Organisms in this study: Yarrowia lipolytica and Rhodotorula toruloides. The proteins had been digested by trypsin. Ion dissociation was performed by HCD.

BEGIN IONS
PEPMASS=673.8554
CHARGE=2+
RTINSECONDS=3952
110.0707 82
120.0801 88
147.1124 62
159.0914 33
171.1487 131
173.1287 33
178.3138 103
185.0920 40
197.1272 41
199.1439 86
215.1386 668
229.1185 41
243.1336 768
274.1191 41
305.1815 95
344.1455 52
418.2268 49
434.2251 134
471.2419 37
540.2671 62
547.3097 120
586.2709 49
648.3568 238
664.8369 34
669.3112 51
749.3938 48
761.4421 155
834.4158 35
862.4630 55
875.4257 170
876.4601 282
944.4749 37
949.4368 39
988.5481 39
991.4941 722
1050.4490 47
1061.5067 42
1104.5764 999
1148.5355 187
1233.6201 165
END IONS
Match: LEIDDLTIESAK (confident, 99%)
Modifications: none | Calculated monoisotopic mass: 1345.6977 Da | Error: -1.1 ppm | Intensity explained: 74% | Bond coverage: 10 of 11 | Measured neutral mass: 1345.696 Da | Order taken from the database: S10-A11
Annotation: 147.1124 (y1), 305.1815 (y3), 434.2251 (y4), 547.3097 (y5), 648.3568 (y6), 761.4421 (y7), 876.4601 (y8), 991.4941 (y9), 1104.5764 (y10), 1233.6201 (y11), 243.1336 (b2), 471.2419 (b4), 586.2709 (b5), 215.1386 (a2), 229.1185 (int. ID), 344.1455 (int. IDD)